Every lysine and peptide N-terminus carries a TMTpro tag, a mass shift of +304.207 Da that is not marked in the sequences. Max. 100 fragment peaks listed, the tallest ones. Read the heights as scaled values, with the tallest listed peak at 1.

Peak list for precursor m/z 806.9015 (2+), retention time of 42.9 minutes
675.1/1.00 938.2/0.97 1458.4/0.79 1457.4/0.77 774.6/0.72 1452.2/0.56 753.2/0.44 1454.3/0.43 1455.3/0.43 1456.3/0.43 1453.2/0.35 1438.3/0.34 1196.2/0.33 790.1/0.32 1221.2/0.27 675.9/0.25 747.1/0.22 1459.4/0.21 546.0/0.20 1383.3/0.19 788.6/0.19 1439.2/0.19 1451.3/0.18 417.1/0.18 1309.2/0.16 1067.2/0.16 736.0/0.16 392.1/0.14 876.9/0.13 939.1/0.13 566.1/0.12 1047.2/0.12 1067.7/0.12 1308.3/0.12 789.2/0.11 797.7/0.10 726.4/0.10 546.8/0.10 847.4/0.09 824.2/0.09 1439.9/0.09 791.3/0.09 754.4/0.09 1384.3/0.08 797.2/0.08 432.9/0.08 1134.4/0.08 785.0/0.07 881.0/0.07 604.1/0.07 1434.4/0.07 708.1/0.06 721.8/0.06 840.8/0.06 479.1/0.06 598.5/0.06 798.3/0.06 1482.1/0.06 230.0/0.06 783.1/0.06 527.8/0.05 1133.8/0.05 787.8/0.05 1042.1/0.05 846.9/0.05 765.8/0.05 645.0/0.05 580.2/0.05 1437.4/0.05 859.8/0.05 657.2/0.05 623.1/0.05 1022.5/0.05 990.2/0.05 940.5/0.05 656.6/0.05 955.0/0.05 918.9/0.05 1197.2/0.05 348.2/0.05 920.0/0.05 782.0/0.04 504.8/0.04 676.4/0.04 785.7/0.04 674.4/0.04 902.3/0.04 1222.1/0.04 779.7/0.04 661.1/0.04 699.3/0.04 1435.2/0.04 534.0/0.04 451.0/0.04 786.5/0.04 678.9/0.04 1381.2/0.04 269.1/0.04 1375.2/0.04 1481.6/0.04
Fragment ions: 417.1 y3; 546.0 y4; 675.1 y5; 790.1 y6; 876.9 y7; 990.2 y8; 1047.2 y9; 1134.4 y10; 1221.2 y11; 392.1 b1; 479.1 b2; 566.1 b3; 623.1 b4; 736.0 b5; 938.2 b7; 1067.2 b8; 1196.2 b9; 1309.2 b10; 1438.3 b11; 657.2 y5-H2O; 451.0 a2; 708.1 a5; 797.7 p-H2O++; 675.9 y5 isotope; 939.1 b7 isotope; 1197.2 b9 isotope; 1222.1 y11 isotope; 1439.2 b11 isotope
Plausible peptides:
* SSSGLSDEEIER: 0.99
Calculated monoisotopic mass: 1611.7912 Da
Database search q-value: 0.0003

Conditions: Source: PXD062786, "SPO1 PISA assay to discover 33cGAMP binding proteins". Source species: Bacillus phage SPO1. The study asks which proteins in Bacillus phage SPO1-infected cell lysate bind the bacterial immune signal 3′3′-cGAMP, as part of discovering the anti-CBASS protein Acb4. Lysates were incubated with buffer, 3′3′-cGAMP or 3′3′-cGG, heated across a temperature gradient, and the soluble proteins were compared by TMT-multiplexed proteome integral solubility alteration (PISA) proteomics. Infected lysate plus ligand (200 µM) heated 48–58 °C; soluble fraction reduced, alkylated, precipitated, trypsin/LysC digested, TMTpro 16-plex labelled, pooled, high-pH fractionated (6); Orbitrap Eclipse with FAIMS, 180-min nanoLC, SPS-MS3 quantification. Sample conditions: material: phage-infected cell lysate; extract: soluble protein after heat treatment (PISA); multiplexed conditions: buffer control, 3′3′-cGAMP 200 µM, 3′3′-cGG 200 µM; heat gradient 48–58 °C. Digestion: trypsin. Note that the data were acquired on Orbitrap Eclipse with CID fragmentation. Fragment tolerance: 0.5 m/z.